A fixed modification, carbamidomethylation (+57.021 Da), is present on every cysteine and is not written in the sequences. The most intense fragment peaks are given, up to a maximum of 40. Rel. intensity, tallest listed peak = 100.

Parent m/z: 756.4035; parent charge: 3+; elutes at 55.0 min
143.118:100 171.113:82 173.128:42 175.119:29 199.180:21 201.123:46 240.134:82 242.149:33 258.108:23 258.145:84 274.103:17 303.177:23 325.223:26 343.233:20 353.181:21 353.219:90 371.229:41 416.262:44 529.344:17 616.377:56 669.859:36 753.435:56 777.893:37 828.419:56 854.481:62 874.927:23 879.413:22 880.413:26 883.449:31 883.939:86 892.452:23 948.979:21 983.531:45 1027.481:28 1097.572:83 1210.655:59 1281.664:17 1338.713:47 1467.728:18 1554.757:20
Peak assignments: 143.118 (a2), 171.113 (b2), 173.128 (int(IS-CO)), 175.119 (y1), 201.123 (int(IS)), 240.134 (b3-H2O), 242.149 (int(IQ)), 258.108 (int(EGA)), 258.145 (b3), 274.103 (int(SEG)), 303.177 (y2), 343.233 (a4), 353.219 (b4-H2O), 371.229 (b4), 416.262 (y3), 529.344 (y4), 616.377 (y5), 669.859 (y12²⁺), 753.435 (y6), 777.893 (y14²⁺), 828.419 (y15²⁺), 854.481 (y7), 883.449 (y16-H2O²⁺), 883.939 (y16-NH3²⁺), 892.452 (y16²⁺), 983.531 (y8), 1097.572 (y9), 1210.655 (y10), 1338.713 (y12)
Suggested sequence: GISLIQTSEGALNETHSILQR
Reliability: very strong, 99%
Modifications: none
Precursor error: -1.3 ppm
Share of listed intensity explained: 86%
Bonds covered: 17 of 20
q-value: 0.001
Measured neutral mass: 2266.189 Da
Specificity: one end was not made by the enzyme
Residues the ladder does not order: G1-I2, S8-E9, G10-A11

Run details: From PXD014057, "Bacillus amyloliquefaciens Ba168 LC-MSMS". The biological source of the sample is Bacillus amyloliquefaciens. Shotgun proteomic profiling of the secreted proteins of the biocontrol strain Bacillus amyloliquefaciens Ba168 to identify antimicrobial proteins active against apple blue mold (Penicillium expansum). A single culture supernatant protein sample was analysed; no comparative groups. The sample: strain: Ba168 (CGMCC 6462); material: culture supernatant proteins; medium: inorganic nitrogen medium (glucose, ammonium sulfate); time: 72 h; extract: ammonium sulfate precipitate, tryptic digest. Digest: trypsin. Acquired on Q Exactive.